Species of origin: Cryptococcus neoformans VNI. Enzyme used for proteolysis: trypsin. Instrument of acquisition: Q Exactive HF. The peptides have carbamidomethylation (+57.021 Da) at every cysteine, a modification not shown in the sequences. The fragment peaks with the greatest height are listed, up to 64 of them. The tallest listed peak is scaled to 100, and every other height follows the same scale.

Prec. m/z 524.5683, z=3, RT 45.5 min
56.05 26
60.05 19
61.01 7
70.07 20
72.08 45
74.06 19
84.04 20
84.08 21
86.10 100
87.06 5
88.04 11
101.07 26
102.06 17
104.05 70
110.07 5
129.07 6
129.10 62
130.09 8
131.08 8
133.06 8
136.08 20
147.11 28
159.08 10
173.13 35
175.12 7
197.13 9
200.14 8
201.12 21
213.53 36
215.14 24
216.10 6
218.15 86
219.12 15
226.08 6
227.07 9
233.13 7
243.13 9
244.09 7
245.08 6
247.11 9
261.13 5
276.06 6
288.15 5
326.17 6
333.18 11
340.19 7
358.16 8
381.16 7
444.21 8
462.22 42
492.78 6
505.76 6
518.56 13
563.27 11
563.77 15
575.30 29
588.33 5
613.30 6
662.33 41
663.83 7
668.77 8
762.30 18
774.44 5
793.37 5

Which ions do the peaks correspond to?
- L/I immonium, 86.10
- y2, 218.15
- M immonium, 104.05
- y1-H2O, 129.10
- y4, 462.22
- y6, 662.33
- y5, 575.30
- y1, 147.11
- a1, 101.07
- int(LE-CO), 215.14
- K-NH3 immonium, 84.08
- y2-NH3, 201.12
- E-H2O immonium, 84.04
- Y immonium, 136.08
- y1^2+, 74.06
- S immonium, 60.05
- b6-NH3, 762.30
- E immonium, 102.06
- prec-H2O^3+, 518.56
- D immonium, 88.04
- y3, 333.18
- b2-NH3, 227.07
- int(LE), 243.13
- b11-H2O^2+, 668.77
- int(LED), 358.16
- y2-H2O, 200.14
- y1-NH3, 130.09
- y4-H2O, 444.21
- b6-H2O^2+, 381.16
- b2, 244.09
- b2-H2O, 226.08
- int(ED), 245.08
- a2, 216.10
- y7, 793.37
- y5^2+, 288.15

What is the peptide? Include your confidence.
QDYKEDMSLEDAK
Confidence: 0.99

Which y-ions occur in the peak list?
y1, y2, y3, y4, y5, y6 and y7.

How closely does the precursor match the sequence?
Using the theoretical m/z of 524.5680, one obtains an error of +0.6 ppm.

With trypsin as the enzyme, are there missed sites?
1 skipped, after K4.